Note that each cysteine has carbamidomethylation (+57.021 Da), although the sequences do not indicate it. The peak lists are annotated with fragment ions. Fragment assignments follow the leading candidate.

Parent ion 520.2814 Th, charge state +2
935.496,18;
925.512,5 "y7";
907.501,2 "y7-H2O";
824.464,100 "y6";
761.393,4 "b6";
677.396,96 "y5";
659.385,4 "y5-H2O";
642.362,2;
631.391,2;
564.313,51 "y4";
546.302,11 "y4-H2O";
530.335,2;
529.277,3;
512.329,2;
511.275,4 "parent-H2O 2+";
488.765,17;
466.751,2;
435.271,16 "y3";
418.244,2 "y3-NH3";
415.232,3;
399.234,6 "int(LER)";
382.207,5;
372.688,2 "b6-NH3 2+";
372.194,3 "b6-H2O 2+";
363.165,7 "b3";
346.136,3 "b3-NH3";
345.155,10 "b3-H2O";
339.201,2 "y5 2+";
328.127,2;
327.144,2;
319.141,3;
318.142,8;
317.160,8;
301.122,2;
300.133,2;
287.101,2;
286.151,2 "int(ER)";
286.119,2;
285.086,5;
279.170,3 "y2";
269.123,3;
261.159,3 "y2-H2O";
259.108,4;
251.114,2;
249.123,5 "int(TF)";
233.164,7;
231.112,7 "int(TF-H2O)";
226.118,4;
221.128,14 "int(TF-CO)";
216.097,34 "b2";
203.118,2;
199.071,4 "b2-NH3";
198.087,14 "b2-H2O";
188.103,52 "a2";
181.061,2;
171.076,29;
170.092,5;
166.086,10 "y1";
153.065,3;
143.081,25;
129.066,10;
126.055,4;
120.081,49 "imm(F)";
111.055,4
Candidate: NTFLERLF [near certain]
Chemical formula: C49H74N12O13; Precursor error: -1.5 ppm; Intensity explained: 73%; Backbone bonds with an ion: 7 of 7; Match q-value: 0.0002; From protein: Cytoplasmic dynein 1 heavy chain 1 (DYNC1H1, Q14204); Protein's organism: Homo sapiens

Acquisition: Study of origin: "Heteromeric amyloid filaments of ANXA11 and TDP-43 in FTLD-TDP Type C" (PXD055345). The sample was sourced from Homo sapiens. Sample conditions: material: prefrontal cortex, sarkosyl-insoluble filament extract; clinical group: FTLD-TDP type C; extract: sarkosyl-insoluble, chymotrypsin digest; fraction: 1. Digestion: chymotrypsin. MS2 spectra: HCD, acquired on Q Exactive Plus.